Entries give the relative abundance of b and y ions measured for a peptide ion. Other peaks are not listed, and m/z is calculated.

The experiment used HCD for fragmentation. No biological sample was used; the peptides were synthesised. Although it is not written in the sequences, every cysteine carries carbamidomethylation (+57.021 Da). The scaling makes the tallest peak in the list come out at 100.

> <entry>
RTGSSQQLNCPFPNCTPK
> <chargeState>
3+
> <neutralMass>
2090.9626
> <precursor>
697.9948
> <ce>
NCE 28
m/e, Rel. Int., ion
147.113, 2.0, y(1)
244.166, 11.1, y(2)
245.124, 4.3, b(5)^2
309.154, 2.9, b(6)^2
345.213, 1.6, y(3)
358.673, 15.6, y(6)^2
373.183, 14.6, b(7)^2
402.210, 2.7, b(4)
429.725, 15.8, b(8)^2
480.734, 22.2, y(8)^2
486.746, 11.5, b(9)^2
489.242, 7.5, b(5)
505.244, 4.8, y(4)
560.749, 20.4, y(9)^2
566.762, 64.5, b(10)^2
615.288, 1.9, b(11)^2
617.300, 19.9, b(6)
619.287, 1.9, y(5)
674.313, 1.9, y(11)^2
716.340, 74.4, y(6)
745.359, 40.6, b(7)
858.443, 22.0, b(8)
863.408, 12.9, y(7)
960.461, 100.0, y(8)
972.486, 28.5, b(9)
1120.491, 16.1, y(9)
1132.516, 17.1, b(10)
1234.534, 14.7, y(10)
1376.638, 2.0, b(12)
//

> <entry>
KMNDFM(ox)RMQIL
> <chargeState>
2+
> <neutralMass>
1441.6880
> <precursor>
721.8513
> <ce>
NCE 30
m/e, Rel. Int., ion
132.102, 30.0, y(1)
245.186, 18.6, y(2)
260.143, 20.2, b(2)
374.186, 10.8, b(3)
489.213, 37.9, b(4)
535.733, 15.5, b(8)^2
599.762, 100.0, b(9)^2
656.304, 76.2, b(10)^2
657.804, 6.4, y(10)^2
660.386, 15.0, y(5)
807.422, 11.4, y(6)
954.490, 29.2, y(7)
1069.517, 14.7, y(8)
1070.458, 13.5, b(8)
1183.560, 55.8, y(9)
1198.517, 8.3, b(9)
1314.600, 33.5, y(10)
//

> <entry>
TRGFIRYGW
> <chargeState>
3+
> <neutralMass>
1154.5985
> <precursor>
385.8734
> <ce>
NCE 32
m/e, Rel. Int., ion
205.097, 24.9, y(1)
258.156, 8.8, b(2)
262.119, 14.3, y(2)
315.178, 15.5, b(3)
366.219, 100.0, b(6)^2
447.751, 15.8, b(7)^2
462.246, 85.4, b(4)
476.262, 32.6, b(8)^2
575.330, 18.7, b(5)
581.283, 39.8, y(4)
694.367, 21.7, y(5)
//

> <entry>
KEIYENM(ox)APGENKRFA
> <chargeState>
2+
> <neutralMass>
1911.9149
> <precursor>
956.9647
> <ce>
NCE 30
m/e, Rel. Int., ion
258.145, 6.8, b(2)
371.229, 25.0, b(3)
393.224, 10.5, y(3)
534.292, 10.6, b(4)
635.362, 16.9, y(5)
663.335, 14.6, b(5)
771.854, 11.0, y(13)^2
777.378, 8.2, b(6)
821.426, 7.3, y(7)
828.396, 24.0, y(14)^2
838.907, 9.3, b(14)^2
892.917, 14.2, y(15)^2
912.441, 4.9, b(15)^2
918.479, 100.0, y(8)
924.413, 5.4, b(7)
989.516, 33.4, y(9)
995.450, 17.7, b(8)
1136.552, 8.5, y(10)
1250.595, 22.4, y(11)
1379.637, 14.7, y(12)
1542.701, 10.3, y(13)
//

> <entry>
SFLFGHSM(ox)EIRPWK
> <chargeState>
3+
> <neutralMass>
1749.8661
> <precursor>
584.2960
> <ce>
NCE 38
m/e, Rel. Int., ion
147.113, 16.4, y(1)
235.108, 100.0, b(2)
333.192, 8.2, y(2)
348.192, 8.6, b(3)
350.219, 3.1, y(5)^2
430.245, 25.8, y(3)
531.774, 5.2, y(8)^2
586.346, 21.4, y(4)
600.303, 29.1, y(9)^2
628.814, 32.2, y(10)^2
689.341, 1.8, b(6)
699.430, 31.3, y(5)
702.348, 33.7, y(11)^2
758.890, 18.9, y(12)^2
828.473, 19.5, y(6)
832.424, 1.8, y(13)^2
975.508, 13.0, y(7)
1062.540, 34.7, y(8)
1199.599, 1.8, y(9)
1256.620, 4.3, y(10)
//

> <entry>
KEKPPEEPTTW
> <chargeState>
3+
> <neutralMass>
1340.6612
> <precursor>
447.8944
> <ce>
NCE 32
m/e, Rel. Int., ion
205.097, 100.0, y(1)
258.145, 6.3, b(2)
306.145, 18.3, y(2)
355.198, 5.2, b(6)^2
386.240, 13.7, b(3)
419.719, 20.3, b(7)^2
468.245, 10.7, b(8)^2
483.293, 5.2, b(4)
518.769, 6.5, b(9)^2
569.293, 6.7, b(10)^2
633.288, 9.3, y(5)
709.388, 13.0, b(6)
838.430, 37.0, b(7)
//